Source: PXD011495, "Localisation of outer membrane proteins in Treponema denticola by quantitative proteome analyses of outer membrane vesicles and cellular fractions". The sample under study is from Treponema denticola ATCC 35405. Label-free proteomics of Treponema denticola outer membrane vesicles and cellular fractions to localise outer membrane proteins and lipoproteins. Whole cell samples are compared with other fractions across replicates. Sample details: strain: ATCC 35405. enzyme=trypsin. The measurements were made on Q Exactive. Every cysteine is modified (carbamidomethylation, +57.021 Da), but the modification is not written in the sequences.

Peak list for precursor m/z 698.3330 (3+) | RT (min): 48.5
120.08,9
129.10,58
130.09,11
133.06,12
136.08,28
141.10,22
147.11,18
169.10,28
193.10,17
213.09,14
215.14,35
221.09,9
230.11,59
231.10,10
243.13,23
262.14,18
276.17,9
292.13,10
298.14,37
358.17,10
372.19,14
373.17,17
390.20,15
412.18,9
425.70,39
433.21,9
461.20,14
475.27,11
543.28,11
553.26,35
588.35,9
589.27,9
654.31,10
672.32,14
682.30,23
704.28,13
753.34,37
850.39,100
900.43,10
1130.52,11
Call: IEDGKEVETEIPAEYQDK
Estimated probability: 99%
Modified residues: none; Calculated mass: 2091.9848 Da; Error: -3.6 ppm; Intensity explained: 78%; Backbone bonds with an ion: 12 of 17; From protein: Elongation factor G (TDE_0947, Q73P52)
Labelled peaks: 147.11: y1+, 262.14: y2+, 390.20: y3+, 553.26: y4+, 682.30: y5+, 753.34: y6+, 850.39: y7+, 425.70: y7++, 243.13: b2+, 543.28: b5+, 672.32: b6+, 900.43: b8+, 1130.52: b10+, 129.10: y1-H2O+, 130.09: y1-NH3+, 372.19: y3-H2O+, 373.17: y3-NH3+, 654.31: b6-H2O+, 215.14: a2+, 141.10: int. PA-CO, 169.10: int. PA, 213.09: int. ET-H2O, 231.10: int. ET, 292.13: int. YQ, 298.14: int. PAE, 461.20: int. PAEY, 136.08: imm. Y